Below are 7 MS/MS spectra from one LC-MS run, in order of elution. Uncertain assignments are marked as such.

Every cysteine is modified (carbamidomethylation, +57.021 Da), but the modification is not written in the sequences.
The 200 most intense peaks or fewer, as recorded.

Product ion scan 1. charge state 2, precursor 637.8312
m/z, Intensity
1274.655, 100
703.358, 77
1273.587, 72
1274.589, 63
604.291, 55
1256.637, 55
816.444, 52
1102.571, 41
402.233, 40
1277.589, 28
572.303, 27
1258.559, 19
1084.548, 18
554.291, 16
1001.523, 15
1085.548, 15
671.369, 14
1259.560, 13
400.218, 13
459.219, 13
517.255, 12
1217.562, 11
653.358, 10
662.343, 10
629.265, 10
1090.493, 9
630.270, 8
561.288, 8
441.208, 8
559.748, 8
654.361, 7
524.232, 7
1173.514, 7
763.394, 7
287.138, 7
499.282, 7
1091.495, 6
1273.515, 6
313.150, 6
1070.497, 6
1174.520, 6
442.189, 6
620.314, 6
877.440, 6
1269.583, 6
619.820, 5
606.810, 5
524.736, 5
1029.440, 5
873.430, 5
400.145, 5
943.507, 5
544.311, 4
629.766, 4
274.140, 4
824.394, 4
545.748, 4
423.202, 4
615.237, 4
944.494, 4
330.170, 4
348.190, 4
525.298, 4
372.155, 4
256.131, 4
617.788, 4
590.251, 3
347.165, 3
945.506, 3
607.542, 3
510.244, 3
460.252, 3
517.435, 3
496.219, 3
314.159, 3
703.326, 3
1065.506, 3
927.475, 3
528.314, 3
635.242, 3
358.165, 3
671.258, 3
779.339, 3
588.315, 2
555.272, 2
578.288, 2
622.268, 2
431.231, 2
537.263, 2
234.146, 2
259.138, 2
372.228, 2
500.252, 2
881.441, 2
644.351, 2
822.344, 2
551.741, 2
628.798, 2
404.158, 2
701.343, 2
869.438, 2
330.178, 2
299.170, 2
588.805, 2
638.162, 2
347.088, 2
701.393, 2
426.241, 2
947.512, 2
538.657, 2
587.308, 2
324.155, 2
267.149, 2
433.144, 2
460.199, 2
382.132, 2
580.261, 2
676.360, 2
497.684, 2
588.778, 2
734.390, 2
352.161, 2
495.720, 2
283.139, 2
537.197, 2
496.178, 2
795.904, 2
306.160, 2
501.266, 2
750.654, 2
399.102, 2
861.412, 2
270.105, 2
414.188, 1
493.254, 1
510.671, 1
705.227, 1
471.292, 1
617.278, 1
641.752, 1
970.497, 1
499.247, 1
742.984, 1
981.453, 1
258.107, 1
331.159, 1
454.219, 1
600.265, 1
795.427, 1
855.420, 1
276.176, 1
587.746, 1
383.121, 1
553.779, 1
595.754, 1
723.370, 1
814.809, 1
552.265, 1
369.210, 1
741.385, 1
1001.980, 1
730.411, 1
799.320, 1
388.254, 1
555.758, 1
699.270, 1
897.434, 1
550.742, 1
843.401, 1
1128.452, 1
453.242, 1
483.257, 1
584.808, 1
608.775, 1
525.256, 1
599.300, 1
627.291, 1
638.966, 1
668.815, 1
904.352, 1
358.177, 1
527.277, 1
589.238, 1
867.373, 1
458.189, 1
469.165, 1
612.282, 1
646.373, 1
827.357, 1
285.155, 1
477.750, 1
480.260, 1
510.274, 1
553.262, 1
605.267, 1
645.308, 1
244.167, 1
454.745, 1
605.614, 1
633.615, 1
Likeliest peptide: TATGQIVSDPASK (almost certain)
Elemental formula: C53H91N15O21
Peak identities: 234.146 y2, 256.131 b3-H2O, 274.140 b3, 299.170 int(GQI), 313.150 b4-H2O, 331.159 b4, 400.218 int(TGQI), 402.233 y4, 441.208 b5-H2O, 442.189 b5-NH3, 459.219 b5, 499.247 y5-H2O, 501.266 y10²⁺, 517.255 y5, 544.311 a6, 554.291 b6-H2O, 555.272 b6-NH3, 572.303 b6, 587.308 y12²⁺, 604.291 y6, 653.358 b7-H2O, 654.361 b7-H2O M+1, 671.369 b7, 703.358 y7, 816.444 y8, 855.420 b9-H2O, 873.430 b9, 927.475 y9-NH3, 944.494 y9, 1001.523 y10, 1102.571 y11, 1274.655 parent

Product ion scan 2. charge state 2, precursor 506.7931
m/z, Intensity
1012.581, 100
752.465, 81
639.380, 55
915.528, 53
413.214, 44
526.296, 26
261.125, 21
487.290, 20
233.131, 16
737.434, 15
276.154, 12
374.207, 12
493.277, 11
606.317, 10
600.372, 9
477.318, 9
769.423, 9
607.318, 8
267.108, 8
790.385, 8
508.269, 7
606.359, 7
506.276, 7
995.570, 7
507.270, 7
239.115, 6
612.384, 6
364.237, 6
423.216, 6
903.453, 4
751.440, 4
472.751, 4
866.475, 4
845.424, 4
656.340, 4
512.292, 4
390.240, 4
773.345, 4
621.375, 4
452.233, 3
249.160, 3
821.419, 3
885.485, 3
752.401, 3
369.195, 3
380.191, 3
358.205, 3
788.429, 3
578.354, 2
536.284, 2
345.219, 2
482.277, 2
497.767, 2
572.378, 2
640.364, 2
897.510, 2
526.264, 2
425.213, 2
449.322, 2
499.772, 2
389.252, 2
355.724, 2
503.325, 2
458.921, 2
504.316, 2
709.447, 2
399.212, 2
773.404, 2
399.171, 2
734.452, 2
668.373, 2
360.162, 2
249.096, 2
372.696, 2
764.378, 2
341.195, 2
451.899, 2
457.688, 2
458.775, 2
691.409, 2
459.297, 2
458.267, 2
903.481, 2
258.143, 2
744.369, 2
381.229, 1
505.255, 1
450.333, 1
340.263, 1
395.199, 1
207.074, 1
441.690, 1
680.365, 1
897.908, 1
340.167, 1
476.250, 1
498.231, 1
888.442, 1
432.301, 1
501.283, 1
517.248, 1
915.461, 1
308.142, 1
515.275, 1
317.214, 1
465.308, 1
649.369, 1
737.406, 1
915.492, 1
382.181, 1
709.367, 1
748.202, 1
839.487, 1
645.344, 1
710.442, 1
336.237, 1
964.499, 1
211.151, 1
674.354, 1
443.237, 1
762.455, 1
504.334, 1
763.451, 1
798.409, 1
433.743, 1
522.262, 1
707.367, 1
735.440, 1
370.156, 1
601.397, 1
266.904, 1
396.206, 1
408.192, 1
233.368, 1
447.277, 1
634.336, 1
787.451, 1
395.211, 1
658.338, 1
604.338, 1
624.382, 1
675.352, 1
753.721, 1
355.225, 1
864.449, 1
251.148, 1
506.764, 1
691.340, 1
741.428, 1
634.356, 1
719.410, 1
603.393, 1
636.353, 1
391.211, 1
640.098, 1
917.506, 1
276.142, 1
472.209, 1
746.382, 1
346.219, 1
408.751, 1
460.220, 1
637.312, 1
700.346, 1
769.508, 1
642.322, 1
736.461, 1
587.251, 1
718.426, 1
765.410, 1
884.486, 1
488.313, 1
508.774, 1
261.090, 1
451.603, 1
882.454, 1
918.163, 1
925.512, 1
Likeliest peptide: PYILIHEK (almost certain)
Elemental formula: C49H77N11O12
Peak identities: 233.131 a2, 239.115 int(HE-CO), 249.096 int(HE-H2O), 251.148 int(IH), 258.143 y2-H2O, 261.125 b2, 267.108 int(HE), 276.154 y2, 374.207 b3, 380.191 int(IHE), 390.240 int(YIL), 395.199 y3-H2O, 413.214 y3, 433.743 b7²⁺, 458.267 y7²⁺, 459.297 a4, 477.318 int(ILIH), 487.290 b4, 493.277 int(LIHE), 503.325 int(YILI), 526.296 y4, 572.378 a5, 600.372 b5, 621.375 y5-H2O, 639.380 y5, 734.452 y6-H2O, 735.440 y6-NH3, 737.434 b6, 752.465 y6, 866.475 b7, 897.510 y7-H2O, 915.528 y7, 1012.581 parent

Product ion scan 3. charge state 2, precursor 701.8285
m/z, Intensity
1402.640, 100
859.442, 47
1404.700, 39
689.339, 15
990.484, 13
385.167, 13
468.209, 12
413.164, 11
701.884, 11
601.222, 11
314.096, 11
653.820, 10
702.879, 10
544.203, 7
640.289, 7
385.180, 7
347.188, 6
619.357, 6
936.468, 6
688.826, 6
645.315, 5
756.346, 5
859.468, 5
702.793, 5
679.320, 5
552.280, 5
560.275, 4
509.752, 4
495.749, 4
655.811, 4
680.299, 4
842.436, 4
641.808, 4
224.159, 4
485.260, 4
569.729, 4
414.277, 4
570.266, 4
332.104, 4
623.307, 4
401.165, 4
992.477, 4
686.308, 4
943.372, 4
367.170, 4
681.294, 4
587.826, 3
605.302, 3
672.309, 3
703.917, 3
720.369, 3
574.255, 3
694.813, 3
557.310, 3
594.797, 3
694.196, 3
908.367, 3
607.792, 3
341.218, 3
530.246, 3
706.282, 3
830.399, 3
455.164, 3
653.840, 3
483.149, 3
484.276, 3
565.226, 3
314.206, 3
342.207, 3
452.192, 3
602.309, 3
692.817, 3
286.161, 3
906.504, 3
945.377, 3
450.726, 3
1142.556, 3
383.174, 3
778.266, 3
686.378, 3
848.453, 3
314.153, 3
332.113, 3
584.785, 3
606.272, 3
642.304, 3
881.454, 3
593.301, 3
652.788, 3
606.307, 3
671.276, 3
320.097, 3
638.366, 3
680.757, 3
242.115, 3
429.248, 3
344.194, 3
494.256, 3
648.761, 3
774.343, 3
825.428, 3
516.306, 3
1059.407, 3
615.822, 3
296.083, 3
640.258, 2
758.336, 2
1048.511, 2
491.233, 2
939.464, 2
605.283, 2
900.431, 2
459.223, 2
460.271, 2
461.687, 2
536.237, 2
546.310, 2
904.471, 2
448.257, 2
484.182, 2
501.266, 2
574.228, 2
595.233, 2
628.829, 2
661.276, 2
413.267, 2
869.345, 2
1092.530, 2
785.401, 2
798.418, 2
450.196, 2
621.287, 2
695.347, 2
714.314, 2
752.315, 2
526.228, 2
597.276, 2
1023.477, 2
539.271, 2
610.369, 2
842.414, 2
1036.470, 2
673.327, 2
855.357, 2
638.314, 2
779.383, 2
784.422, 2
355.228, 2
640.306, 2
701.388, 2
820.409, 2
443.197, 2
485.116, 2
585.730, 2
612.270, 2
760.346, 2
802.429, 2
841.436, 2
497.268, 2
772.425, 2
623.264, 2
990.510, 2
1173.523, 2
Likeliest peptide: DT[-18.0106]DVMGLDNLEAK (about even); D[-18.0106]TDVMGLDNLEAK (less likely); DTD[-18.0106]VMGLDNLEAK (less likely)
Too few site-determining ions to place the modification firmly.
Peak identities under the best match: 296.083 b3-H2O, 314.096 b3, 347.188 y3, 385.167 a4, 413.164 b4, 460.271 y4, 495.749 y9²⁺, 544.203 b5, 601.222 b6, 672.309 y6-NH3, 686.308 a7, 689.339 y6, 692.817 parent-H2O²⁺, 714.314 b7, 784.422 y7-H2O, 785.401 y7-NH3, 802.429 y7, 841.436 y8-H2O, 842.414 y8-NH3, 859.442 y8, 943.372 b9, 990.484 y9, 1402.640 parent

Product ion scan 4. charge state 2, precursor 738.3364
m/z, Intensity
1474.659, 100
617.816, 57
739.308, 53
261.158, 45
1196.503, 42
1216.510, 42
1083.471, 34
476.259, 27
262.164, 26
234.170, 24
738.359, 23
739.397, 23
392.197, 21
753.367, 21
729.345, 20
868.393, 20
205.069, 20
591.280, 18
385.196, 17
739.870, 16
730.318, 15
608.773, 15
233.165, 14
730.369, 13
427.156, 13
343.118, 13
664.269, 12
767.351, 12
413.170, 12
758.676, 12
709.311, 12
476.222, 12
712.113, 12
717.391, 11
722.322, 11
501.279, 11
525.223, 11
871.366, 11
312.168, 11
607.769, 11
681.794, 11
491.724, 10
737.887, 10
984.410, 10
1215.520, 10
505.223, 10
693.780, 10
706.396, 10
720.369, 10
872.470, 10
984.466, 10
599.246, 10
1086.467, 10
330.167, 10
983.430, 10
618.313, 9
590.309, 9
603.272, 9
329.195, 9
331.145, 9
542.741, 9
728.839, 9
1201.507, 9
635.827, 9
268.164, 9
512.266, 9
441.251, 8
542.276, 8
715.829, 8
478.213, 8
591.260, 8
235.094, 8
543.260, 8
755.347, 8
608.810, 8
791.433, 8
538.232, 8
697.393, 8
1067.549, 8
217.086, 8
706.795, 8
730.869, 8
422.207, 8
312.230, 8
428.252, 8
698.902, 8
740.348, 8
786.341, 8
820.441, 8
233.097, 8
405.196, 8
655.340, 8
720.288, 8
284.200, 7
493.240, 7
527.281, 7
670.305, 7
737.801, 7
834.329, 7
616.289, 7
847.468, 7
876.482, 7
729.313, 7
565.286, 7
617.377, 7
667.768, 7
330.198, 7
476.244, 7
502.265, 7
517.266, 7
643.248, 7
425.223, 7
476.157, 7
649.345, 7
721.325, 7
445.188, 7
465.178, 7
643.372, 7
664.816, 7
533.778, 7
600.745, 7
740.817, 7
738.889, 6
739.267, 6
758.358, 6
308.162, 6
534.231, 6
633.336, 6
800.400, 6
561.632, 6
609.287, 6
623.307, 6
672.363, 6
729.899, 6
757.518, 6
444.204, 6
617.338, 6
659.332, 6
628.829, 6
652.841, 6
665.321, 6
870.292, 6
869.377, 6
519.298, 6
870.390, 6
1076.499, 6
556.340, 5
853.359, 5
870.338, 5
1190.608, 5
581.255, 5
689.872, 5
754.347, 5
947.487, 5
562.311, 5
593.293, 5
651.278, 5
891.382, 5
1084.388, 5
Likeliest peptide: FIMTNDYNFGPR selected as M+1 (more likely than not); FIMTN[+0.9840]DYNFGPR (less likely)
Peak identities under the best match: 233.165 a2, 261.158 b2, 312.168 y3-NH3, 329.195 y3, 392.197 b3, 476.259 y4, 491.724 y8²⁺, 493.240 b4, 590.309 y5, 599.246 y10-NH3²⁺, 607.769 y10²⁺, 722.322 b6, 728.839 parent-H2O²⁺, 729.345 parent-H2O²⁺ M+1, 753.367 y6, 868.393 y7, 1083.471 y9, 1196.503 y10-H2O

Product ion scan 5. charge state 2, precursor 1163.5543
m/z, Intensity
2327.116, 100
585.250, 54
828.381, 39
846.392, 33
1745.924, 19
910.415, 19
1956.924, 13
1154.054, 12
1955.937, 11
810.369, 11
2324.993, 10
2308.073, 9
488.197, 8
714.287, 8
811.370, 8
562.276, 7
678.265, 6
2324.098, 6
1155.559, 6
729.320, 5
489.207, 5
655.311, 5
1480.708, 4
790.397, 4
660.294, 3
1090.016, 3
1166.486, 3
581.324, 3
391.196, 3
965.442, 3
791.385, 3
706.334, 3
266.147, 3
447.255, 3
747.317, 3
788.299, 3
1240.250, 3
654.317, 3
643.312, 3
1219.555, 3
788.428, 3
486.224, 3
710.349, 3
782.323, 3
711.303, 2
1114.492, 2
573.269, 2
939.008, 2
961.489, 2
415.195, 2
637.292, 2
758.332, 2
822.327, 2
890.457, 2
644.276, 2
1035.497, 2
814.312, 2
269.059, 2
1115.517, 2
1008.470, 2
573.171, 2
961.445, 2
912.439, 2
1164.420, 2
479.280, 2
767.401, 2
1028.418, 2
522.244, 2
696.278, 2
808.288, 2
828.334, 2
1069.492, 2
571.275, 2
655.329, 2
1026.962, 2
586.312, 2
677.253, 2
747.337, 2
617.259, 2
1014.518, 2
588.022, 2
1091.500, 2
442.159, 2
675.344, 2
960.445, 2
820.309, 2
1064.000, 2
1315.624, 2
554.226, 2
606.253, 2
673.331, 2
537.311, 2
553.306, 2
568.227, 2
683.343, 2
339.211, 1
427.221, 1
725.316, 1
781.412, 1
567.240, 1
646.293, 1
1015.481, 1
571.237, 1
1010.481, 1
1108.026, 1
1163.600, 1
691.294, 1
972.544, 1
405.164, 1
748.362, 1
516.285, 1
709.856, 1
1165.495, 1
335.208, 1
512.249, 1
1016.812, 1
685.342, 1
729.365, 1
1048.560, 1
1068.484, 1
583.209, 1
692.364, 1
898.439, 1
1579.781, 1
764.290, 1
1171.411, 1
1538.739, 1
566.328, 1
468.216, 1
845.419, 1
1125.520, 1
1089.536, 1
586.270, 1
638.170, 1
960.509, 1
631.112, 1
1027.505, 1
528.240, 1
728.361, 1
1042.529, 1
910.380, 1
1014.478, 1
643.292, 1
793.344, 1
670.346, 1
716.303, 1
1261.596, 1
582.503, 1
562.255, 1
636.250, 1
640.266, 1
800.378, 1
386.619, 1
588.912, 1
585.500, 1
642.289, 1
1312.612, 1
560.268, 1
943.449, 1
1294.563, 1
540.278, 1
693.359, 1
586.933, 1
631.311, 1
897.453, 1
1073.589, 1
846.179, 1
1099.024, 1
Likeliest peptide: SQQAASSSVPAPFGTPVEPPADGE (highly likely)
Elemental formula: C100H152N26O38
Peak identities: 266.147 int(PAP), 415.195 b4, 468.216 b5-H2O, 486.224 b5, 488.197 y5, 567.240 y6-H2O, 573.269 b6, 585.250 y6, 642.289 b7-H2O, 660.294 b7, 696.278 y7-H2O, 714.287 y7, 729.320 b8-H2O, 747.317 b8, 828.381 b9-H2O, 846.392 b9, 910.415 y9, 943.449 b10, 1014.478 b11, 1068.484 y11, 1312.612 y13, 1315.624 b14, 1480.708 y15, 1579.781 y16

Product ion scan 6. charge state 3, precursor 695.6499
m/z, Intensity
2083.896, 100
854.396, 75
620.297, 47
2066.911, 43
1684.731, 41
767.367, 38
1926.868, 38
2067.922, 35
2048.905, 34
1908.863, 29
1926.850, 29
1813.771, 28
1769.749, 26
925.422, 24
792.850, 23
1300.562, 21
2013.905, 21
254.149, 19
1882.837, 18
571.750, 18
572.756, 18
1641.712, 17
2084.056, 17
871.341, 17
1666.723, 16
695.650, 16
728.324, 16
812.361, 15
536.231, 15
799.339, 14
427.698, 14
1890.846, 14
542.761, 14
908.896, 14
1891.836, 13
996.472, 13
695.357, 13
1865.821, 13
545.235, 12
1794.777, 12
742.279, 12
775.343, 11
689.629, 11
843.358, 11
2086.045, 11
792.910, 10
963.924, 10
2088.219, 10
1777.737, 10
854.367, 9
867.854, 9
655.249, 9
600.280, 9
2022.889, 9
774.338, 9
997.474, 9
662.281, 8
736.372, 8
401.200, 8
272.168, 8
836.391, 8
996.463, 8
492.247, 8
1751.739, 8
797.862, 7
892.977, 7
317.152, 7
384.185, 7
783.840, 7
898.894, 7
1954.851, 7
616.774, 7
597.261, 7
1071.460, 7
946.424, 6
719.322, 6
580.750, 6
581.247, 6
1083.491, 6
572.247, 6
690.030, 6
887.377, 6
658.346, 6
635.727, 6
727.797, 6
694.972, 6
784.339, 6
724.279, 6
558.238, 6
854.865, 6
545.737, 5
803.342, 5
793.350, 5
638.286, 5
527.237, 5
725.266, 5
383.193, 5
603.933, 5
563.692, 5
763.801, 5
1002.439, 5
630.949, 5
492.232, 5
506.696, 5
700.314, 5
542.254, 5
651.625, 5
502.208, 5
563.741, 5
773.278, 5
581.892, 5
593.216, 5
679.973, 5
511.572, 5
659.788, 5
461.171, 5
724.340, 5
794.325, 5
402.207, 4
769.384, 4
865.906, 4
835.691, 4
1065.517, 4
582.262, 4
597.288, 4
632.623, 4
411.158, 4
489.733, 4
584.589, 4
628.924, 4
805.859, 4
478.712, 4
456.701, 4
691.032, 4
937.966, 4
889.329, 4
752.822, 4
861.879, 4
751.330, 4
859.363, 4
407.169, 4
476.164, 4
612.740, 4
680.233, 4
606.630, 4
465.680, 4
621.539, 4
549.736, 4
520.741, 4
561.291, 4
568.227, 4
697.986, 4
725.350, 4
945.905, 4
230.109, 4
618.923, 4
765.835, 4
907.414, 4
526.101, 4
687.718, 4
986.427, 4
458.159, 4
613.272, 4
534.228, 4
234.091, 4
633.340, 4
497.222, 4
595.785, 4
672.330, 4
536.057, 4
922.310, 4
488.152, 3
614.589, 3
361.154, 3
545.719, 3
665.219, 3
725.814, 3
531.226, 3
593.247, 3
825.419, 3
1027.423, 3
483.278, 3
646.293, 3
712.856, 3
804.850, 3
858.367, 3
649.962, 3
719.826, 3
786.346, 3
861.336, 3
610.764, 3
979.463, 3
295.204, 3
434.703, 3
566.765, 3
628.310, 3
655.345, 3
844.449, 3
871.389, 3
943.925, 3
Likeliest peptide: ASLETESFISAASFQDTTR, carrying an aluminium ion in place of three protons (+23.958 Da) at an undetermined site (highly likely)
Peak identities: 254.149 b3-H2O, 383.193 b4-H2O, 384.185 y6²⁺, 401.200 b4, 402.207 b4 M+1, 427.698 y7²⁺, 489.733 y9-H2O²⁺, 492.247 y4, 542.254 y10²⁺, 620.297 y5, 655.249 b6, 672.330 y12²⁺, 695.650 parent³⁺, 724.279 b7-H2O, 742.279 b7, 767.367 y6, 783.840 y14-NH3²⁺, 784.339 y14-NH3²⁺ M+1, 836.391 y7-H2O, 854.396 y7, 871.341 b8-H2O, 907.414 y8-H2O, 925.422 y8, 963.924 y17²⁺, 996.472 y9, 997.474 y9 M+1, 1002.439 b9, 1071.460 b10-H2O, 1083.491 y10, 1300.562 b13-H2O, 1666.723 y15-H2O, 1684.731 y15, 1813.771 y16, 1908.863 y17-H2O, 1926.868 y17, 2013.905 y18

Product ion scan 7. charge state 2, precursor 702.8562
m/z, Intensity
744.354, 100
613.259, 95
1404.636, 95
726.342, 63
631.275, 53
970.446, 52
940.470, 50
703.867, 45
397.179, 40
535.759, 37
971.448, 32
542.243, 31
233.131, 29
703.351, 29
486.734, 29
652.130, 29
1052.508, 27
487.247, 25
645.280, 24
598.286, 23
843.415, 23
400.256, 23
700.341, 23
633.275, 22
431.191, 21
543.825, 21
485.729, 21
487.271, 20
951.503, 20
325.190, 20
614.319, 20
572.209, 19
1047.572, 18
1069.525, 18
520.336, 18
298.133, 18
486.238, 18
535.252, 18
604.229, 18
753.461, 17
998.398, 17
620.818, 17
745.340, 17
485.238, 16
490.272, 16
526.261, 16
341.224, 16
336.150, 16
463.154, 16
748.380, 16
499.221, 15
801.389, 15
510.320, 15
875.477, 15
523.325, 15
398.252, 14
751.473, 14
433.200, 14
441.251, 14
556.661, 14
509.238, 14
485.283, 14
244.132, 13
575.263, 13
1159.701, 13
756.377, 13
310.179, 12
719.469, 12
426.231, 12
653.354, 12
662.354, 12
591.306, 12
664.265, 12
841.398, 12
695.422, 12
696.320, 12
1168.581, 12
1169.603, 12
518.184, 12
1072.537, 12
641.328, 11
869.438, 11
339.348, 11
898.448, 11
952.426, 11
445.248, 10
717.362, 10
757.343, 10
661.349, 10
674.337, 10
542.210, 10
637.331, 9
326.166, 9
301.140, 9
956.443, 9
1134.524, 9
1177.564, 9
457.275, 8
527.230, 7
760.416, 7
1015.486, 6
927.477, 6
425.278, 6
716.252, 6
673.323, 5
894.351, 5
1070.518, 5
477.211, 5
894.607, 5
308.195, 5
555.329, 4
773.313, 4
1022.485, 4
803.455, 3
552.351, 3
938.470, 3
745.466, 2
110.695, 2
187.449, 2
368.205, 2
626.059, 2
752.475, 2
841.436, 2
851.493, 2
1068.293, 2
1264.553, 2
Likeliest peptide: EAIGEMLPEVVAF (almost certain)
Elemental formula: C64H101N13O20S
Peak identities: 326.166 int(PEV), 431.191 int(IGEM), 613.259 b6-H2O, 631.275 b6, 661.349 y6, 726.342 b7-H2O, 744.354 b7, 841.398 b8, 952.426 b9-H2O, 970.446 b9, 971.448 b9 M+1, 1069.525 b10, 1168.581 b11

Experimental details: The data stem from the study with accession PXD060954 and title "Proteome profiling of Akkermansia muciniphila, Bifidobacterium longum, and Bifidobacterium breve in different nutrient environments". This sample is of Akkermansia muciniphila ATCC BAA-835 origin. Cell pellets lysed in 8 M urea, reduced, FASP alkylation and trypsin digestion, C18 ZipTip desalting; nanoElute C18 (25 cm Aurora) separation on a timsTOF Pro in positive DDA-PASEF mode; spectral counting (NSAF) quantification. Conditions of this sample: strain: ATCC BAA-835; treatment: monoculture; medium: BHI base medium; material: cell pellet; time: 24 h. Digestion protease: trypsin. Data acquired on timsTOF Pro.